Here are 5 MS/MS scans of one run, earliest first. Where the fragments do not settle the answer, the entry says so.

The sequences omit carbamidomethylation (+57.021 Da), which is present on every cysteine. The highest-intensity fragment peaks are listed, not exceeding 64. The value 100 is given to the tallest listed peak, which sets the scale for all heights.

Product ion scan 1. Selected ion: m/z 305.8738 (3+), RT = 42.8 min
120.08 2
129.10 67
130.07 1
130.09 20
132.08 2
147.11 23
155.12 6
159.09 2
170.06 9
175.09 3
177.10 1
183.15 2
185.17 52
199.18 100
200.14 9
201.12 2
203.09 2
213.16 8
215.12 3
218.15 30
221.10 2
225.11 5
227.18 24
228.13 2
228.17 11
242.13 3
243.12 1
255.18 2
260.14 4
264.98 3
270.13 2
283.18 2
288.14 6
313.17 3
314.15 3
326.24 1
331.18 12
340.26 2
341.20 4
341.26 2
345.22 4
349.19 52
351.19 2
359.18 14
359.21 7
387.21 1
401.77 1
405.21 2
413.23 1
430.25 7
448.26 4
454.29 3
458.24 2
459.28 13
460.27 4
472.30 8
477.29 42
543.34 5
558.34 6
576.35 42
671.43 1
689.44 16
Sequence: LILVKMAK [0.99]
Fragment annotation: y1 (147.11), y2 (218.15), y3 (349.19), y4 (477.29), y5 (576.35), y6 (689.44), y6(2+) (345.22), y7(2+) (401.77), b2 (227.18), b3 (340.26), y1-18 (129.10), y1-17 (130.09), y2-18 (200.14), y2-17 (201.12), y3-18 (331.18), y4-18 (459.28), a2 (199.18), int. MA-28 (175.09), int. LV-28 (185.17), int. MA (203.09), int. LV (213.16), int. VK (228.17), int. KM (260.14), int. ILV (326.24), int. LVK (341.26), int. VKM (359.21), int. VKMA (430.25), int. LVKM (472.30)

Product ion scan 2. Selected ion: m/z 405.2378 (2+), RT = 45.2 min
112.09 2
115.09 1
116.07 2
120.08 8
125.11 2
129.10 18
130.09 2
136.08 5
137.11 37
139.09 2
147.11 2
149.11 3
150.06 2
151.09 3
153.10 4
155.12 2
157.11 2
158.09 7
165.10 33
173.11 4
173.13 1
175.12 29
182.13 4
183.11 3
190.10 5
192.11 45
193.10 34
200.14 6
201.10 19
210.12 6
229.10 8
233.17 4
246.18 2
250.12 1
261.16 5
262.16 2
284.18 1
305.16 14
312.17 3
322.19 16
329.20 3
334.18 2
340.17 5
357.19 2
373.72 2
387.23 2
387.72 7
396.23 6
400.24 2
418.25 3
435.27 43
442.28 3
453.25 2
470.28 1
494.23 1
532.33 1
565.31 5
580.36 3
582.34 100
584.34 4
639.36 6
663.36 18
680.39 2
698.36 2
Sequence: (ac)-KGFLFR [0.99]
Fragment annotation: y1 (175.12), y2 (322.19), y3 (435.27), y4 (582.34), y5 (639.36), y1-18 (157.11), y1-17 (158.09), y2-17 (305.16), y3-17 (418.25), y4-17 (565.31), b2-18 (210.12), b3-18 (357.19), b4-18 (470.28), a2 (200.14), parent-18(2+) (396.23), int. FL-28 (233.17), int. FL (261.16), R-17 immonium (112.09), F immonium (120.08)

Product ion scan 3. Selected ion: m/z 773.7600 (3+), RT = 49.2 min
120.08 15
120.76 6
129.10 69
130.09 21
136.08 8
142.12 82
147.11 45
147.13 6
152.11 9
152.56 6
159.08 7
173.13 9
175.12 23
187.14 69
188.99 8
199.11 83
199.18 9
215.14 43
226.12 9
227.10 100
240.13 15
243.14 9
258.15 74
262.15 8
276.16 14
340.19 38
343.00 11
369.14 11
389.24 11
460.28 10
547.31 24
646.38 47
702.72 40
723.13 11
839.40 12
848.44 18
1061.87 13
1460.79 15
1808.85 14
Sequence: ITPELLTRGKFNTSDVSAIEK [0.90]
Fragment annotation: y1 (147.11), y2 (276.16), y3 (389.24), y4 (460.28), y5 (547.31), y6 (646.38), y8 (848.44), b2 (215.14), y1-18 (129.10), y1-17 (130.09), y2-18 (258.15), a2 (187.14), int. PEL (340.19), F immonium (120.08)

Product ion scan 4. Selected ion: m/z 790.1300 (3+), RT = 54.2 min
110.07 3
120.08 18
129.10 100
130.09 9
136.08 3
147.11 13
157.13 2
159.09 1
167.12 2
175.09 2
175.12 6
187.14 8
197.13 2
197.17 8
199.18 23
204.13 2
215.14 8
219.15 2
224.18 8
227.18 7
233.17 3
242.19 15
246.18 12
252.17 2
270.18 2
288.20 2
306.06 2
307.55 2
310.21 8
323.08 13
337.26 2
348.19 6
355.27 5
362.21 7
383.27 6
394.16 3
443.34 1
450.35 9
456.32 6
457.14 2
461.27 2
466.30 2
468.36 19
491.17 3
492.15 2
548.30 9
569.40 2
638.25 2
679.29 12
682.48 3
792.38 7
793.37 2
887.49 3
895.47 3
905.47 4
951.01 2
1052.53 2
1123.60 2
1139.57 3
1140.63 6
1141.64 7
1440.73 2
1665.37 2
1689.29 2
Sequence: ILKLTLFVN(deam)GQPRPLESSQVK [0.80]; else ILKLTLFVNGQ(deam)PRPLESSQVK [0.10]; else ILKLTLFVNGQPRPLESSQVK via the M+1 peak [0.05]
Fragment annotation (best match): y1 (147.11), y2 (246.18), y4 (461.27), y5 (548.30), y8 (887.49), y10 (1140.63), y13 (1440.73), y17(2+) (951.01), b2 (227.18), b3 (355.27), b4 (468.36), b5 (569.40), b6 (682.48), y1-18 (129.10), y1-17 (130.09), y10-17 (1123.60), b3-18 (337.26), b4-18 (450.35), a2 (199.18), int. TLF (362.21), int. LKLT (456.32), F immonium (120.08), y10 13C (1141.64)

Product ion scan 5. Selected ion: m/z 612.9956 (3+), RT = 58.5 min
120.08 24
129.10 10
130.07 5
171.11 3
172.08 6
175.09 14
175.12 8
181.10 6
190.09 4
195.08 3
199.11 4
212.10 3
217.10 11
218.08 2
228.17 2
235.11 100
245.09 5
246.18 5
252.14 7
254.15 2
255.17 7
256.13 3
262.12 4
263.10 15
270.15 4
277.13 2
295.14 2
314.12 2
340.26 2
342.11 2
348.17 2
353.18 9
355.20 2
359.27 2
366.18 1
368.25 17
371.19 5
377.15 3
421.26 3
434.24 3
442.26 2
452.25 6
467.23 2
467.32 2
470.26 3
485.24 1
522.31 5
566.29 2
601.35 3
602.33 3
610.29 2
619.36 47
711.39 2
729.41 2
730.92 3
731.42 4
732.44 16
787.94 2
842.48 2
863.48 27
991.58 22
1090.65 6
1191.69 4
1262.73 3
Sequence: DFNPTATVKMLPTFVR [0.99]
Fragment annotation: y1 (175.12), y3 (421.26), y4 (522.31), y5 (619.36), y6 (732.44), y7 (863.48), y8 (991.58), y9 (1090.65), y10 (1191.69), y11 (1262.73), y13(2+) (730.92), y14(2+) (787.94), b2 (263.10), b3 (377.15), y5-18 (601.35), y5-17 (602.33), b2-18 (245.09), a2 (235.11), int. PT-28 (171.11), int. PT-18 (181.10), int. PT (199.11), int. NP (212.10), int. VK (228.17), int. PTA-18 (252.14), int. FN (262.12), int. PTA (270.15), int. PTAT (371.19), int. PTATV (470.26), F immonium (120.08), y13(2+) 13C (731.42)

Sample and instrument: The sample under study is from Homo sapiens. The digesting enzyme was trypsin. Fragmentation method: HCD.